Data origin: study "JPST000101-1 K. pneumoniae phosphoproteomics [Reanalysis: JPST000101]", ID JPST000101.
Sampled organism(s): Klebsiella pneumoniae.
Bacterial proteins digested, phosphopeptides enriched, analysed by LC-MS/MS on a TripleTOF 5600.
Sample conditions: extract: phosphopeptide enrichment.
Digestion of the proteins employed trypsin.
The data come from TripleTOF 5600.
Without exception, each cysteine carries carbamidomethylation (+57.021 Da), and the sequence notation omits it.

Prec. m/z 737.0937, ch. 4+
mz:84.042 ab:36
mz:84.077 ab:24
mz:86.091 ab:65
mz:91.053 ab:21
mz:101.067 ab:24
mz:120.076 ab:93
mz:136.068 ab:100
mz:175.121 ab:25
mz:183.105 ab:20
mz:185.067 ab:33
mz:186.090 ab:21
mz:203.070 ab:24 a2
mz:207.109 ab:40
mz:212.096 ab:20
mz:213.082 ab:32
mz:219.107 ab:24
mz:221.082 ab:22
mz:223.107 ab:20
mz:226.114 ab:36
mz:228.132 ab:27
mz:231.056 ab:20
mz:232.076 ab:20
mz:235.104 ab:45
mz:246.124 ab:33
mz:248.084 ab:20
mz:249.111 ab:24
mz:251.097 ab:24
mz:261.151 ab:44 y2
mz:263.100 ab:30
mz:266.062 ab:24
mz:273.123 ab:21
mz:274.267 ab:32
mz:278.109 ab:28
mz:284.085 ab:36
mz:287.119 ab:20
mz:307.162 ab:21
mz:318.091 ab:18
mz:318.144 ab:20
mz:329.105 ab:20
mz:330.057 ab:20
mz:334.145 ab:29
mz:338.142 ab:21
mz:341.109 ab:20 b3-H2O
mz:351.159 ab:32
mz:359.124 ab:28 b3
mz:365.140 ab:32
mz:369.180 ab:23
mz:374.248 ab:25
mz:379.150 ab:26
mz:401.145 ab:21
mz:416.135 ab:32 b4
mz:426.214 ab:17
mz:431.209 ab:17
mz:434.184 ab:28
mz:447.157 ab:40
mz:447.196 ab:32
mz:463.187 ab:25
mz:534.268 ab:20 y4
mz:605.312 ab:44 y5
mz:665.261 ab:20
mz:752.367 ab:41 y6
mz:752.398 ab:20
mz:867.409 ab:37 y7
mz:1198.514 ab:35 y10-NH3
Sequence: DDQGISFTEFSYNLLQGYDFACLNK (90%)
Chemical formula: C132H189N31O44S; Theoretical neutral mass: 2944.3225 Da; Explained intensity: 17%; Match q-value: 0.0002; Precursor neutral mass: 2944.346 Da; Residues the ladder does not order: D1-Q3, I5-Y18, C22-L23, N24-K25